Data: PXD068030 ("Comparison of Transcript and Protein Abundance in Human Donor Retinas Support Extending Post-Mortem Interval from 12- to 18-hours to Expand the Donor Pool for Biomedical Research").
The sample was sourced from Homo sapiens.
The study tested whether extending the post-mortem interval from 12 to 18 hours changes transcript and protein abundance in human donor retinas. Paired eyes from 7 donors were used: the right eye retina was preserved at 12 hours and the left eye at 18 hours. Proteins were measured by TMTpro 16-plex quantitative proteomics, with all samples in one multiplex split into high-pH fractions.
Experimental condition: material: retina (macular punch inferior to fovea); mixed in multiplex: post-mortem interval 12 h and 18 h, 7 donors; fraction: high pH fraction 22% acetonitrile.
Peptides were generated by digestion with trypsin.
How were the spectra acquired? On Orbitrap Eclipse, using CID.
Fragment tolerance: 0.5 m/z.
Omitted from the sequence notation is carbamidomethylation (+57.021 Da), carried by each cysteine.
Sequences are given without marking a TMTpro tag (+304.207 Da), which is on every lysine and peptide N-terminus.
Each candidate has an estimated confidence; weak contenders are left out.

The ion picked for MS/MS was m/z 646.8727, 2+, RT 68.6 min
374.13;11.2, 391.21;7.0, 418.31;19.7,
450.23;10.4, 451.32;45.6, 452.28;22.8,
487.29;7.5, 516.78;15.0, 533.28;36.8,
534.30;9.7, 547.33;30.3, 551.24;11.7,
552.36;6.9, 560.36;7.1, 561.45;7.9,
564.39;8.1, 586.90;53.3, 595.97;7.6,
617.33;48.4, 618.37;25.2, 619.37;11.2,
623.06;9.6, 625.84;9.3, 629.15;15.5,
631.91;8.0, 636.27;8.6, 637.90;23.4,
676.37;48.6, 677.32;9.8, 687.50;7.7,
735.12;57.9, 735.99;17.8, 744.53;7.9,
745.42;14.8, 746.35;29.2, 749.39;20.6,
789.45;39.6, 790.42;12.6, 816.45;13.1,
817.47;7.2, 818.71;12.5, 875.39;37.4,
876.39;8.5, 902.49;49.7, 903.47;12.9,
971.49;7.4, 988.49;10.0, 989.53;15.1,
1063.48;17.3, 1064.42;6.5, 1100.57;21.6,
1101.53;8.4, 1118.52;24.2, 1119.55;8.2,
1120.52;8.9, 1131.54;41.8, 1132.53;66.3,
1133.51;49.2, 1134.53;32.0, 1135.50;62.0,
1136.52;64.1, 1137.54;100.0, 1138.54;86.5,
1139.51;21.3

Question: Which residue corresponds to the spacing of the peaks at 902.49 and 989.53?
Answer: Peak-to-peak difference 87.04; matches serine (S), residue mass 87.03.

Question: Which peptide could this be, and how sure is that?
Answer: LEELLSER [very strong]

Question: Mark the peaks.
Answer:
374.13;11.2 y3-NH3 or y6^2+, 391.21;7.0 y3, 418.31;19.7 b1,
450.23;10.4 unassigned, 451.32;45.6 unassigned, 452.28;22.8 unassigned,
487.29;7.5 y4-NH3, 516.78;15.0 unassigned, 533.28;36.8 unassigned,
534.30;9.7 unassigned, 547.33;30.3 b2, 551.24;11.7 unassigned,
552.36;6.9 unassigned, 560.36;7.1 unassigned, 561.45;7.9 unassigned,
564.39;8.1 unassigned, 586.90;53.3 unassigned, 595.97;7.6 unassigned,
617.33;48.4 y5, 618.37;25.2 y5 M+1, 619.37;11.2 unassigned,
623.06;9.6 unassigned, 625.84;9.3 unassigned, 629.15;15.5 unassigned,
631.91;8.0 unassigned, 636.27;8.6 unassigned, 637.90;23.4 parent-H2O^2+,
676.37;48.6 b3, 677.32;9.8 b3 M+1, 687.50;7.7 unassigned,
735.12;57.9 unassigned, 735.99;17.8 unassigned, 744.53;7.9 unassigned,
745.42;14.8 unassigned, 746.35;29.2 y6, 749.39;20.6 unassigned,
789.45;39.6 b4, 790.42;12.6 b4 M+1, 816.45;13.1 unassigned,
817.47;7.2 unassigned, 818.71;12.5 unassigned, 875.39;37.4 y7,
876.39;8.5 y7 M+1, 902.49;49.7 b5, 903.47;12.9 b5 M+1,
971.49;7.4 b6-H2O, 988.49;10.0 unassigned, 989.53;15.1 b6,
1063.48;17.3 unassigned, 1064.42;6.5 unassigned, 1100.57;21.6 b7-H2O,
1101.53;8.4 b7-H2O M+1, 1118.52;24.2 b7, 1119.55;8.2 b7 M+1,
1120.52;8.9 unassigned, 1131.54;41.8 unassigned, 1132.53;66.3 unassigned,
1133.51;49.2 unassigned, 1134.53;32.0 unassigned, 1135.50;62.0 unassigned,
1136.52;64.1 unassigned, 1137.54;100.0 unassigned, 1138.54;86.5 unassigned,
1139.51;21.3 unassigned

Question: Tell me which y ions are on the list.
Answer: y3, y5, y6 and y7.